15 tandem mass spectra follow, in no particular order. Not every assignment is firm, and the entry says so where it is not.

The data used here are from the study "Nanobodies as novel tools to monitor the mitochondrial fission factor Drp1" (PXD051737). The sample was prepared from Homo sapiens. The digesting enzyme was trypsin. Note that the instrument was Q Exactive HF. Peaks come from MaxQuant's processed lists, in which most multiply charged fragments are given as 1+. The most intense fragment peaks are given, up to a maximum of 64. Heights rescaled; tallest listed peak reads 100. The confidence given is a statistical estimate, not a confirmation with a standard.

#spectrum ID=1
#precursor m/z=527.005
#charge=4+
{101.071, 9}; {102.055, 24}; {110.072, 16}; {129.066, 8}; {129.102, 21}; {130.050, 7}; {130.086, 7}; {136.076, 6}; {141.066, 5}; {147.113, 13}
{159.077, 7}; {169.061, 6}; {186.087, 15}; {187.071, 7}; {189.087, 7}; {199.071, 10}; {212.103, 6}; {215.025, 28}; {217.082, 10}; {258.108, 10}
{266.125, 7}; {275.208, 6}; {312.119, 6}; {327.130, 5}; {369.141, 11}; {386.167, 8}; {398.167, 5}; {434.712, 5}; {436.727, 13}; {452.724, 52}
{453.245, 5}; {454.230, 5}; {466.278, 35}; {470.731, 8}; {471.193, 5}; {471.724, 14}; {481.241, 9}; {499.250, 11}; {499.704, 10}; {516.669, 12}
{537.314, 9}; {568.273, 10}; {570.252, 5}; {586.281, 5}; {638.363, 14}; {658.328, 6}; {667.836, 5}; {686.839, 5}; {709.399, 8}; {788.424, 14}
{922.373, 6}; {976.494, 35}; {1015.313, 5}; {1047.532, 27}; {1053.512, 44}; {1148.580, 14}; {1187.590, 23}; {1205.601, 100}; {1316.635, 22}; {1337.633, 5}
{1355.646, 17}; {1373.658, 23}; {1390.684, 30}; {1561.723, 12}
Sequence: QEAGISEGQGTAGEEEEKKK
How sure: secure, 99%
Fragment annotation:
m/z 147.11: y1
m/z 275.21: y2
m/z 976.49: y8
m/z 1047.53: y9
m/z 1148.58: y10
m/z 1205.60: y11
m/z 1390.68: y13
m/z 258.11: b2
m/z 386.17: b4
m/z 499.25: b5
m/z 586.28: b6
m/z 129.10: y1-H2O
m/z 130.09: y1-NH3
m/z 1187.59: y11-H2O
m/z 1316.64: y12-NH3
m/z 658.33: y12-H2O^2+
m/z 1373.66: y13-NH3
m/z 686.84: y13-H2O^2+
m/z 312.12: b3-NH3
m/z 369.14: b4-NH3
m/z 481.24: b5-H2O
m/z 568.27: b6-H2O
m/z 101.07: a1
m/z 129.07: internal-AG
m/z 141.07: internal-GT-H2O
m/z 159.08: internal-GT
m/z 169.06: internal-EG-H2O
m/z 186.09: internal-GQ
m/z 187.07: internal-EG
m/z 189.09: internal-SE-CO
m/z 199.07: internal-SE-H2O
m/z 217.08: internal-SE
m/z 102.06: immonium E

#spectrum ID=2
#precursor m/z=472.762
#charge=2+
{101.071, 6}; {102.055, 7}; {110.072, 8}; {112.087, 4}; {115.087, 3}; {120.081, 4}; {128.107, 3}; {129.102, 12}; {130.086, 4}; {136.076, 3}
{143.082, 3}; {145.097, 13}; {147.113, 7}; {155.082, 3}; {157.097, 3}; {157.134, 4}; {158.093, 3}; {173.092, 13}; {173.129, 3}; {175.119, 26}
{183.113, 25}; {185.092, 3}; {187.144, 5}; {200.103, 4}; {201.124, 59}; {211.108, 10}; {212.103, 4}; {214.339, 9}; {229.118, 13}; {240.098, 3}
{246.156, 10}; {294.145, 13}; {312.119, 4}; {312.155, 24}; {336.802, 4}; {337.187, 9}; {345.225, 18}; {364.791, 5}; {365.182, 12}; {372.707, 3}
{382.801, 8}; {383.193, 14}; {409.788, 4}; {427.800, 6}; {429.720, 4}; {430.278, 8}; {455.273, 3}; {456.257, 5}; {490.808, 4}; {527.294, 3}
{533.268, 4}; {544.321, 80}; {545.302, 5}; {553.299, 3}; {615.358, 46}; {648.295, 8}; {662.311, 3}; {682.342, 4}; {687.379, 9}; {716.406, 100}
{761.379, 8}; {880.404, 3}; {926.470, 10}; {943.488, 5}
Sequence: EVTAAQVAR
How sure: secure, 99%
Fragment annotation:
m/z 175.12: y1
m/z 246.16: y2
m/z 345.23: y3
m/z 544.32: y5
m/z 615.36: y6
m/z 716.41: y7
m/z 229.12: b2
m/z 158.09: y1-NH3
m/z 455.27: y4-H2O
m/z 456.26: y4-NH3
m/z 527.29: y5-NH3
m/z 211.11: b2-H2O
m/z 312.16: b3-H2O
m/z 383.19: b4-H2O
m/z 682.34: b7-NH3
m/z 102.06: a1
m/z 201.12: a2
m/z 115.09: internal-AA-CO
m/z 143.08: internal-AA
m/z 145.10: internal-TA-CO
m/z 155.08: internal-TA-H2O
m/z 173.09: internal-TA
m/z 200.10: internal-AQ
m/z 101.07: immonium Q
m/z 112.09: immonium R-NH3

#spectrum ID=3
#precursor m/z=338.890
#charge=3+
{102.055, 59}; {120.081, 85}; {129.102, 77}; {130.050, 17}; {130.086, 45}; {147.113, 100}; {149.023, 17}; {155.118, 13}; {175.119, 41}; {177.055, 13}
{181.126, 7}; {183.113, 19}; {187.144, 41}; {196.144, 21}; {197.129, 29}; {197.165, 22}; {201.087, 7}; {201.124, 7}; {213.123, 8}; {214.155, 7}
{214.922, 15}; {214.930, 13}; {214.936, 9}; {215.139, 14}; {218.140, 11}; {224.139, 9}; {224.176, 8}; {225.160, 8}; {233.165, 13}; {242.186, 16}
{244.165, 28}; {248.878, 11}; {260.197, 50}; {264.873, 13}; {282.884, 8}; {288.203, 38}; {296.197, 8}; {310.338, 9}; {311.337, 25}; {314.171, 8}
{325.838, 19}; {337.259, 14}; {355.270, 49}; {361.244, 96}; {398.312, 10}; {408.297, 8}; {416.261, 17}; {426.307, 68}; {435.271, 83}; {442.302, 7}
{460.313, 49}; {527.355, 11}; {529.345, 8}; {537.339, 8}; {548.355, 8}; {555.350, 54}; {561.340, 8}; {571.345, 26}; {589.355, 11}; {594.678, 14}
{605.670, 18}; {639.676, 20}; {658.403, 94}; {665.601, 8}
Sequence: KLLAEVTLK
How sure: secure, 99%
Fragment annotation:
m/z 147.11: y1
m/z 260.20: y2
m/z 361.24: y3
m/z 181.13: y3^2+
m/z 460.31: y4
m/z 589.36: y5
m/z 242.19: b2
m/z 355.27: b3
m/z 426.31: b4
m/z 555.35: b5
m/z 129.10: y1-H2O
m/z 130.09: y1-NH3
m/z 442.30: y4-H2O
m/z 571.35: y5-H2O
m/z 435.27: y8-NH3^2+
m/z 224.18: b2-H2O
m/z 225.16: b2-NH3
m/z 337.26: b3-H2O
m/z 408.30: b4-H2O
m/z 537.34: b5-H2O
m/z 398.31: a4
m/z 527.36: a5
m/z 183.11: internal-VT-H2O
m/z 187.14: internal-TL-CO
m/z 197.13: internal-TL-H2O
m/z 201.09: internal-AE
m/z 201.12: internal-VT
m/z 215.14: internal-TL
m/z 314.17: internal-LAE
m/z 102.06: immonium E

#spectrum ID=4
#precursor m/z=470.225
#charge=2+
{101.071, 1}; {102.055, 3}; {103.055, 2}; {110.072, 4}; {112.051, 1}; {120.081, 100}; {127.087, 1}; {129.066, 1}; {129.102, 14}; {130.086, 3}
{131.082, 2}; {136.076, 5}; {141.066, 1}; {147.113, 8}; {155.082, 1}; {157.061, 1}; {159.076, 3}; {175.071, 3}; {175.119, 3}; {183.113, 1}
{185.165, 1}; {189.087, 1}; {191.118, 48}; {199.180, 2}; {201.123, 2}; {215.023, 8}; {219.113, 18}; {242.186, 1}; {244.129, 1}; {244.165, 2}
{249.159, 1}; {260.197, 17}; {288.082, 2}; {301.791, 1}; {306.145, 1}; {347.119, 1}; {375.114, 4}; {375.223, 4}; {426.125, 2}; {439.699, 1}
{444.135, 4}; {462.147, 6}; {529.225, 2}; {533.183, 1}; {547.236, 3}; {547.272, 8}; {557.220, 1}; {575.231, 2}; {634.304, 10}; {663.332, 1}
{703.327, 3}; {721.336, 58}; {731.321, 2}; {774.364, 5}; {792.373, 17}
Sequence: FASSGDDIK
How sure: secure, 99%
Fragment annotation:
m/z 147.11: y1
m/z 260.20: y2
m/z 375.22: y3
m/z 547.27: y5
m/z 634.30: y6
m/z 721.34: y7
m/z 792.37: y8
m/z 219.11: b2
m/z 306.15: b3
m/z 129.10: y1-H2O
m/z 130.09: y1-NH3
m/z 242.19: y2-H2O
m/z 703.33: y7-H2O
m/z 774.36: y8-H2O
m/z 191.12: a2
m/z 131.08: internal-AS-CO
m/z 141.07: internal-AS-H2O
m/z 157.06: internal-SS-H2O
m/z 159.08: internal-AS
m/z 175.07: internal-SS
m/z 288.08: internal-GDD
m/z 347.12: internal-SSGD
m/z 375.11: internal-SGDD
m/z 120.08: immonium F

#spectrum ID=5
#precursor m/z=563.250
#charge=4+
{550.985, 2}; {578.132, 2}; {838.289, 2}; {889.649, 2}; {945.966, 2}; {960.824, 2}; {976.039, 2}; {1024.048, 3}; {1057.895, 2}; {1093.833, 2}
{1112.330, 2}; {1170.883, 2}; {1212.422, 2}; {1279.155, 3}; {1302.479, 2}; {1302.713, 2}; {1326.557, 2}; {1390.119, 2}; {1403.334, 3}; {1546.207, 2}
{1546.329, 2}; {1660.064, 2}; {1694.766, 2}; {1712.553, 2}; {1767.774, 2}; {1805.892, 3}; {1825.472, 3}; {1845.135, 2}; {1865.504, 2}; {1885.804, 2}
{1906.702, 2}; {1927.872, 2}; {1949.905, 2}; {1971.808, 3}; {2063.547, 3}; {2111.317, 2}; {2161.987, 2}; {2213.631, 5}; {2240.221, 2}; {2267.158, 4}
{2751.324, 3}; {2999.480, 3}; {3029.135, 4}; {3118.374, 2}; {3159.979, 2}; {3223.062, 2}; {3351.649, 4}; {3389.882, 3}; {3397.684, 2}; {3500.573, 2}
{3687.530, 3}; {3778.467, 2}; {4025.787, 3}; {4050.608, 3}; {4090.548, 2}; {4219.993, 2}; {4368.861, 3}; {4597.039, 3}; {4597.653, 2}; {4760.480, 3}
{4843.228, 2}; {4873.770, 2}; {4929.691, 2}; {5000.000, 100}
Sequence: (-17.03)-QETDVHYNSLTGEGNFNWR
How sure: uncertain, 60%
Fragment annotation:
m/z 1694.77: y14

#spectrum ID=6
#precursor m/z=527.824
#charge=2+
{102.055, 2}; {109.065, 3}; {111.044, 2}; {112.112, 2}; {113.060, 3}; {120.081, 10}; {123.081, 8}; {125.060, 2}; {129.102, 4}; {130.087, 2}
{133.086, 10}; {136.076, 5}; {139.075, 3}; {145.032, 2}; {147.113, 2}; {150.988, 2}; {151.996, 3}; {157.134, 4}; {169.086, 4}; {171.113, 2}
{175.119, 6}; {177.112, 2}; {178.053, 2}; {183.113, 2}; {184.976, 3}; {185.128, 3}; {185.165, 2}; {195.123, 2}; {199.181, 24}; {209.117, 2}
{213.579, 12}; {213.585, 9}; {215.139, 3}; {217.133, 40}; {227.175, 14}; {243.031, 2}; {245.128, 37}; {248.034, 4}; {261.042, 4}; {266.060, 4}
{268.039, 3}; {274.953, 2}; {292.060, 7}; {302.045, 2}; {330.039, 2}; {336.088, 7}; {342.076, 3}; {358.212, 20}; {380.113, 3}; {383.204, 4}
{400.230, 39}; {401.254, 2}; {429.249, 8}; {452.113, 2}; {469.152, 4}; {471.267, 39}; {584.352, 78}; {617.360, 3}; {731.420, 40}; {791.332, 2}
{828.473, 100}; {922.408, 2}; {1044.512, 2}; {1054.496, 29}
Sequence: LLPFLAPGAR
How sure: secure, 99%
Fragment annotation:
m/z 175.12: y1
m/z 400.23: y4
m/z 471.27: y5
m/z 584.35: y6
m/z 731.42: y7
m/z 828.47: y8
m/z 227.18: b2
m/z 383.20: y4-NH3
m/z 199.18: a2
m/z 157.13: internal-LA-CO
m/z 185.13: internal-LA
m/z 217.13: internal-PF-CO
m/z 245.13: internal-PF
m/z 358.21: internal-LPF
m/z 429.25: internal-PFLA
m/z 120.08: immonium F

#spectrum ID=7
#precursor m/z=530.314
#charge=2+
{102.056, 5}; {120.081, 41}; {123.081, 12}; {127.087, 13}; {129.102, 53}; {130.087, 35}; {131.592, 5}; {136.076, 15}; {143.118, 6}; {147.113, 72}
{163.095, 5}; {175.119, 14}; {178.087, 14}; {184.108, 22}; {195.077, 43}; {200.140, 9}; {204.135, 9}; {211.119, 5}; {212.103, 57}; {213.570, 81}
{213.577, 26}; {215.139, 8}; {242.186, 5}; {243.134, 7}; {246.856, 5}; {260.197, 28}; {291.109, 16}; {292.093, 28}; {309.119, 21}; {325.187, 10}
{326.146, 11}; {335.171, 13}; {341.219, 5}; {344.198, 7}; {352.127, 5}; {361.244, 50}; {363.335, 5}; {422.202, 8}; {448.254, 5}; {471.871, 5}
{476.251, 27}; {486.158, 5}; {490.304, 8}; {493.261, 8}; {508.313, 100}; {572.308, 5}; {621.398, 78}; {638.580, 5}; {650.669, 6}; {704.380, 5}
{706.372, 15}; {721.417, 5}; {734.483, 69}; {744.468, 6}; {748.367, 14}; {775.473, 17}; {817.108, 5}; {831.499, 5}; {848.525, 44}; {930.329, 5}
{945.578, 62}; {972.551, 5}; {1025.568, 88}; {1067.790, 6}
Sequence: NPNLLFTLK
How sure: secure, 99%
Fragment annotation:
m/z 147.11: y1
m/z 260.20: y2
m/z 361.24: y3
m/z 508.31: y4
m/z 621.40: y5
m/z 734.48: y6
m/z 848.53: y7
m/z 945.58: y8
m/z 212.10: b2
m/z 326.15: b3
m/z 129.10: y1-H2O
m/z 130.09: y1-NH3
m/z 242.19: y2-H2O
m/z 490.30: y4-H2O
m/z 831.50: y7-NH3
m/z 195.08: b2-NH3
m/z 309.12: b3-NH3
m/z 422.20: b4-NH3
m/z 184.11: a2
m/z 215.14: internal-TL
m/z 325.19: internal-PNL
m/z 341.22: internal-NLL
m/z 120.08: immonium F

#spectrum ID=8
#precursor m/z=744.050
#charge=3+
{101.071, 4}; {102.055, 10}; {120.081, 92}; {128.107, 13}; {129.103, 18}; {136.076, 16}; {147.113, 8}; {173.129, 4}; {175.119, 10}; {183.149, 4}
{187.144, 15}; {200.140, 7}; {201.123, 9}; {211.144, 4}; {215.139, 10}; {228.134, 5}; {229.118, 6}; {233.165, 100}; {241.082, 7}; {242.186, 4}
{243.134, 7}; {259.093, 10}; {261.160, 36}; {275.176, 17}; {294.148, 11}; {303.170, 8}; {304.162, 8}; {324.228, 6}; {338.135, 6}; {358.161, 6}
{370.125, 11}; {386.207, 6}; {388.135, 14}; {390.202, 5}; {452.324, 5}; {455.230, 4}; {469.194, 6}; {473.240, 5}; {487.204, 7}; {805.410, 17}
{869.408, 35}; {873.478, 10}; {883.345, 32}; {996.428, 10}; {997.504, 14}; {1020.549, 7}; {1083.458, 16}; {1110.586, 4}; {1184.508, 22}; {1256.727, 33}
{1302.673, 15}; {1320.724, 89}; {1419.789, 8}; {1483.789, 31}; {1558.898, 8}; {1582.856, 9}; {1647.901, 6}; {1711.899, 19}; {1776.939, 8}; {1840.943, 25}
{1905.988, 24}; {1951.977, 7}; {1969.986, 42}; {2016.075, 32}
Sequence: FLEEEVYPLLKPYESVM(+15.99)K
How sure: secure, 99%
Fragment annotation:
m/z 147.11: y1
m/z 294.15: y2
m/z 869.41: y7
m/z 997.50: y8
m/z 1110.59: y9
m/z 1320.72: y11
m/z 1483.79: y12
m/z 1582.86: y13
m/z 1711.90: y14
m/z 1840.94: y15
m/z 1969.99: y16
m/z 261.16: b2
m/z 390.20: b3
m/z 129.10: y1-H2O
m/z 805.41: y7-CH4SO
m/z 1256.73: y11-CH4SO
m/z 1419.79: y12-CH4SO
m/z 1647.90: y14-CH4SO
m/z 1776.94: y15-CH4SO
m/z 1905.99: y16-CH4SO
m/z 1951.98: y16-H2O
m/z 233.17: a2
m/z 183.15: internal-PL-CO
m/z 201.12: internal-EV-CO
m/z 211.14: internal-PL
m/z 215.14: internal-LE-CO
m/z 229.12: internal-EV
m/z 241.08: internal-EE-H2O
m/z 242.19: internal-LK
m/z 243.13: internal-LE
m/z 259.09: internal-EE
m/z 324.23: internal-PLL
m/z 358.16: internal-EEV
m/z 370.13: internal-EEE-H2O
m/z 388.14: internal-EEE
m/z 452.32: internal-PLLK
m/z 487.20: internal-EEEV
m/z 102.06: immonium E
m/z 120.08: immonium F
m/z 136.08: immonium Y

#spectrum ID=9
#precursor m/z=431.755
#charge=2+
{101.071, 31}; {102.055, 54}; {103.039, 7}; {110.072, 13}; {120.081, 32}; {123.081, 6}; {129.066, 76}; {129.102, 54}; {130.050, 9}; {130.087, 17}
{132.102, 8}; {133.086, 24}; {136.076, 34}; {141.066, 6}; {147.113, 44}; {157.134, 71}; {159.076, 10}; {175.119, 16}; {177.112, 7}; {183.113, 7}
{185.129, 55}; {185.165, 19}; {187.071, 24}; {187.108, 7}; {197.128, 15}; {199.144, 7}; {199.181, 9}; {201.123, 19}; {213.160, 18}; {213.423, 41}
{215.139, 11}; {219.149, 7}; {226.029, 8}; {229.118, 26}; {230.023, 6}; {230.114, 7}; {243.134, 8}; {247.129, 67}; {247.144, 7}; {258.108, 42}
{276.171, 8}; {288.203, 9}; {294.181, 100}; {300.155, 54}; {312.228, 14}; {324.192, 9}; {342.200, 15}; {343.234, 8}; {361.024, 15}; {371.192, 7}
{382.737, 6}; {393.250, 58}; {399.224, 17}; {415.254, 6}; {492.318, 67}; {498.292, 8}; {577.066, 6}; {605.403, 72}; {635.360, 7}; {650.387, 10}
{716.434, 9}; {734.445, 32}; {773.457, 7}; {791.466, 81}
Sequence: AGEIVVFK
How sure: secure, 99%
Fragment annotation:
m/z 147.11: y1
m/z 294.18: y2
m/z 393.25: y3
m/z 492.32: y4
m/z 605.40: y5
m/z 734.45: y6
m/z 791.47: y7
m/z 129.07: b2
m/z 258.11: b3
m/z 371.19: b4
m/z 129.10: y1-H2O
m/z 130.09: y1-NH3
m/z 276.17: y2-H2O
m/z 716.43: y6-H2O
m/z 773.46: y7-H2O
m/z 101.07: a2
m/z 230.11: a3
m/z 159.08: internal-GE-CO
m/z 185.17: internal-IV-CO
m/z 187.07: internal-GE
m/z 199.14: internal-VV
m/z 213.16: internal-IV
m/z 215.14: internal-EI-CO
m/z 219.15: internal-VF-CO
m/z 243.13: internal-EI
m/z 247.14: internal-VF
m/z 300.16: internal-GEI
m/z 312.23: internal-IVV
m/z 324.19: internal-EIV-H2O
m/z 342.20: internal-EIV
m/z 399.22: internal-GEIV
m/z 102.06: immonium E
m/z 120.08: immonium F

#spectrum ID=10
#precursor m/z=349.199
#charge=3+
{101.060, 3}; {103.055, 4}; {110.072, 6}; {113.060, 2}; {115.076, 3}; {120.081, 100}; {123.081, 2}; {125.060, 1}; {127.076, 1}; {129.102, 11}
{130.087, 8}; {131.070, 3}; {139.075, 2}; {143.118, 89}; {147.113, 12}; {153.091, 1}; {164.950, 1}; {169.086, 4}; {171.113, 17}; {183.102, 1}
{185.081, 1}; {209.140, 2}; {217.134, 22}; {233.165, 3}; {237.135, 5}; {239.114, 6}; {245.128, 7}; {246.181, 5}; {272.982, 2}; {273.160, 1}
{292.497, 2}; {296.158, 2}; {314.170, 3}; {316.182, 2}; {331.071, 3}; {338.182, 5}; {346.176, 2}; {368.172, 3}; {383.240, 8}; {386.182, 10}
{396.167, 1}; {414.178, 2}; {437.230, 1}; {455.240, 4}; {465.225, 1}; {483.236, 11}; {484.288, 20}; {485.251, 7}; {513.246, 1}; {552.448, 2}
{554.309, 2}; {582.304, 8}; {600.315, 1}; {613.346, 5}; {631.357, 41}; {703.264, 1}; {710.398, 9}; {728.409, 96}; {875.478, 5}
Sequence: GLFPFTHVK
How sure: secure, 99%
Fragment annotation:
m/z 147.11: y1
m/z 246.18: y2
m/z 383.24: y3
m/z 484.29: y4
m/z 631.36: y5
m/z 316.18: y5^2+
m/z 728.41: y6
m/z 875.48: y7
m/z 292.50: y7^3+
m/z 171.11: b2
m/z 129.10: y1-H2O
m/z 130.09: y1-NH3
m/z 613.35: y5-H2O
m/z 710.40: y6-H2O
m/z 143.12: a2
m/z 209.14: internal-HV-CO
m/z 217.13: internal-FP-CO
m/z 237.14: internal-HV
m/z 239.11: internal-TH
m/z 245.13: internal-FP
m/z 338.18: internal-THV
m/z 346.18: internal-PFT
m/z 368.17: internal-FTH-H2O
m/z 386.18: internal-FTH
m/z 483.24: internal-PFTH
m/z 485.25: internal-FTHV
m/z 582.30: internal-PFTHV
m/z 110.07: immonium H
m/z 120.08: immonium F

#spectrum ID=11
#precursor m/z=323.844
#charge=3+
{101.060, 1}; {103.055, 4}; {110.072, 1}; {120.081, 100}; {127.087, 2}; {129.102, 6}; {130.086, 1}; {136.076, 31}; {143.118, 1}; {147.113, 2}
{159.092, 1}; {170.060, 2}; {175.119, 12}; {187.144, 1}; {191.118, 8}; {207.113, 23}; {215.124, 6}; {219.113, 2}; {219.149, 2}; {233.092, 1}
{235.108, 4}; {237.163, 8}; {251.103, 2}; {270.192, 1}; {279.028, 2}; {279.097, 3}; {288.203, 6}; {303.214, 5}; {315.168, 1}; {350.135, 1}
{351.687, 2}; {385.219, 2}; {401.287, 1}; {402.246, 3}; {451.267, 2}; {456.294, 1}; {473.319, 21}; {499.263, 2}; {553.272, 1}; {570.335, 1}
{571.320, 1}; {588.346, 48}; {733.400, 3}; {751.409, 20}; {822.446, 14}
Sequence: FAYDGLKR
How sure: secure, 99%
Fragment annotation:
m/z 175.12: y1
m/z 303.21: y2
m/z 473.32: y4
m/z 237.16: y4^2+
m/z 588.35: y5
m/z 751.41: y6
m/z 822.45: y7
m/z 219.11: b2
m/z 456.29: y4-NH3
m/z 570.34: y5-H2O
m/z 571.32: y5-NH3
m/z 733.40: y6-H2O
m/z 191.12: a2
m/z 207.11: internal-AY-CO
m/z 235.11: internal-AY
m/z 251.10: internal-YD-CO
m/z 279.10: internal-YD
m/z 350.14: internal-AYD
m/z 120.08: immonium F
m/z 136.08: immonium Y

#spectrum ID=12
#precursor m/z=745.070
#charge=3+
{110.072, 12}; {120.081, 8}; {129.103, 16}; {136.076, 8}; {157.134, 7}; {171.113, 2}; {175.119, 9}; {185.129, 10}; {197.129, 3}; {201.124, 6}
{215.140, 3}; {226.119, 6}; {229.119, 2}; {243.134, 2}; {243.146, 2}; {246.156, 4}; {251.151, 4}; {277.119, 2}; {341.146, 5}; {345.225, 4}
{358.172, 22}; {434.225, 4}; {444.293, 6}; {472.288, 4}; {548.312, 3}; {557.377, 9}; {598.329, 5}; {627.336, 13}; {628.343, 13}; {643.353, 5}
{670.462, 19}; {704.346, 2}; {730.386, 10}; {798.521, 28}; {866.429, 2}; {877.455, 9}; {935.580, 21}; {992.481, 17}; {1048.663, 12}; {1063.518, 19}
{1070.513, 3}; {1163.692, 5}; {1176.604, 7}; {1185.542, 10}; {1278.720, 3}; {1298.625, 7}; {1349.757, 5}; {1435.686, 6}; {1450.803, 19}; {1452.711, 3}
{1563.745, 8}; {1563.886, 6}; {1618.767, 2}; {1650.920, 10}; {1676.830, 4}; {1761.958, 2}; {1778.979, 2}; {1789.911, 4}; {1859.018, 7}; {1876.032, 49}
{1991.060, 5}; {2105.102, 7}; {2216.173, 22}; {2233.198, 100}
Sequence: KNDPQSITADDLHQLLVVAR
How sure: secure, 99%
Fragment annotation:
m/z 175.12: y1
m/z 246.16: y2
m/z 345.23: y3
m/z 444.29: y4
m/z 557.38: y5
m/z 670.46: y6
m/z 798.52: y7
m/z 935.58: y8
m/z 1048.66: y9
m/z 1163.69: y10
m/z 1278.72: y11
m/z 1349.76: y12
m/z 1450.80: y13
m/z 1563.89: y14
m/z 1650.92: y15
m/z 1778.98: y16
m/z 1876.03: y17
m/z 1991.06: y18
m/z 2105.10: y19
m/z 243.15: b2
m/z 358.17: b3
m/z 1070.51: b10
m/z 1185.54: b11
m/z 1298.63: b12
m/z 1435.69: b13
m/z 1563.75: b14
m/z 1676.83: b15
m/z 1789.91: b16
m/z 1761.96: y16-NH3
m/z 1859.02: y17-NH3
m/z 226.12: b2-NH3
m/z 341.15: b3-NH3
m/z 2233.20: p
m/z 171.11: internal-VA
m/z 197.13: internal-IT-H2O
m/z 201.12: internal-SI
m/z 215.14: internal-IT
m/z 229.12: internal-DL
m/z 251.15: internal-LH
m/z 110.07: immonium H

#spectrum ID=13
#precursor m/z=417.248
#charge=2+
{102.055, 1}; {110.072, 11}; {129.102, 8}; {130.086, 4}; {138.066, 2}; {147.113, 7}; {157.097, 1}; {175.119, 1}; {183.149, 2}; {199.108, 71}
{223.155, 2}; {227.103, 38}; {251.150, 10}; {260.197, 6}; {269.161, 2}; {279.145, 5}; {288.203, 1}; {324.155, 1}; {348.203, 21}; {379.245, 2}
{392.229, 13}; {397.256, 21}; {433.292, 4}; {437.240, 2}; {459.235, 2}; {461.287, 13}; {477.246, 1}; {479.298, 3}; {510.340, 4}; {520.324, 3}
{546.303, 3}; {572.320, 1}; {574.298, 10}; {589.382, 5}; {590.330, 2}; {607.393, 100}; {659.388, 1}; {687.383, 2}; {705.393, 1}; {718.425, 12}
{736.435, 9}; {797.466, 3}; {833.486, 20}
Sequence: PEIHIPK
How sure: uncertain, 55%
Fragment annotation:
m/z 147.11: y1
m/z 607.39: y5
m/z 736.44: y6
m/z 227.10: b2
m/z 477.25: b4
m/z 590.33: b5
m/z 687.38: b6
m/z 129.10: y1-H2O
m/z 130.09: y1-NH3
m/z 718.43: y6-H2O
m/z 459.24: b4-H2O
m/z 572.32: b5-H2O
m/z 199.11: a2
m/z 659.39: a6
m/z 833.49: p
m/z 223.16: internal-IH-CO
m/z 251.15: internal-IH
m/z 348.20: internal-HIP
m/z 461.29: internal-IHIP
m/z 102.06: immonium E
m/z 110.07: immonium H

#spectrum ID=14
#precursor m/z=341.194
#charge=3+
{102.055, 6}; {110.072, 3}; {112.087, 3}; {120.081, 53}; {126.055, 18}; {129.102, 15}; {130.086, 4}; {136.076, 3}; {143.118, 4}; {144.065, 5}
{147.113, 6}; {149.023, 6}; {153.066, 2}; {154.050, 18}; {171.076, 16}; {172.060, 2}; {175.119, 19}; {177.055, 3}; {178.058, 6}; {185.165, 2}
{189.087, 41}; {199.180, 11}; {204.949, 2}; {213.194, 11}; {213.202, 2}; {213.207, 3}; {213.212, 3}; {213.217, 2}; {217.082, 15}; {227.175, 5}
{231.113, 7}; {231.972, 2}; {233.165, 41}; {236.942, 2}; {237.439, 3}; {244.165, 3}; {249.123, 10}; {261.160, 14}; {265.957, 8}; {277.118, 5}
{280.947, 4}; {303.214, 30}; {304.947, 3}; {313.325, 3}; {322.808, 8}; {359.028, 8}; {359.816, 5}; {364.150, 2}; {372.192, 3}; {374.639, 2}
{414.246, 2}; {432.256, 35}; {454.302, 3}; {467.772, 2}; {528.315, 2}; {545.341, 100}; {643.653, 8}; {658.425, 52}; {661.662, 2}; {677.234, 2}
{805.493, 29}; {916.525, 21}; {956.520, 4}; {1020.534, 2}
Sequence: SEFIELRK
How sure: favoured, 75%
Other possibilities: SEFILERK [outside chance, 20%]
The peaks leave doubt about the order of one residue pair.
Fragment annotation (top candidate):
m/z 147.11: y1
m/z 303.21: y2
m/z 545.34: y4
m/z 658.43: y5
m/z 805.49: y6
m/z 467.77: y7^2+
m/z 217.08: b2
m/z 364.15: b3
m/z 129.10: y1-H2O
m/z 130.09: y1-NH3
m/z 528.32: y4-NH3
m/z 916.53: y7-H2O
m/z 189.09: a2
m/z 233.17: internal-FI-CO
m/z 249.12: internal-EF-CO
m/z 261.16: internal-FI
m/z 277.12: internal-EF
m/z 102.06: immonium E
m/z 112.09: immonium R-NH3
m/z 120.08: immonium F

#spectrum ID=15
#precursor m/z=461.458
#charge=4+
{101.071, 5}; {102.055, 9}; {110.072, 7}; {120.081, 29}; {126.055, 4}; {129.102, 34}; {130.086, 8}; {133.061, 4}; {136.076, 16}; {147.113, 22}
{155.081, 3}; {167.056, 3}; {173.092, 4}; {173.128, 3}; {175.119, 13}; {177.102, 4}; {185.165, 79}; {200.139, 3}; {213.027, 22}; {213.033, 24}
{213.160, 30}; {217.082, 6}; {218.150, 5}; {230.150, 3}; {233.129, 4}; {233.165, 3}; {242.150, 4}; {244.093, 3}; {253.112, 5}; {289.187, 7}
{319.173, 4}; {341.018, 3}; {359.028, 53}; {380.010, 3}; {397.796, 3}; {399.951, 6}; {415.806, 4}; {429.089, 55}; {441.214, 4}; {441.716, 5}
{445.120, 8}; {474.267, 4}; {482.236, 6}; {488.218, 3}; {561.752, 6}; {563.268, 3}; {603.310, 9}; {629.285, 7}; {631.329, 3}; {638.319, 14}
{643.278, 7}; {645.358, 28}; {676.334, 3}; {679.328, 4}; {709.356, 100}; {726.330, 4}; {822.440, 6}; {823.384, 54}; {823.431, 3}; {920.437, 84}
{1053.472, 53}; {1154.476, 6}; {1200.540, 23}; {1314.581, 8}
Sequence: ERDQGGFGDRNEYGSR
How sure: secure, 99%
Fragment annotation:
m/z 175.12: y1
m/z 319.17: y3
m/z 482.24: y4
m/z 441.21: y7^2+
m/z 1053.47: y9
m/z 1200.54: y10
m/z 629.29: y11^2+
m/z 1314.58: y12
m/z 643.28: b6
m/z 102.06: a1
m/z 101.07: immonium Q
m/z 120.08: immonium F
m/z 136.08: immonium Y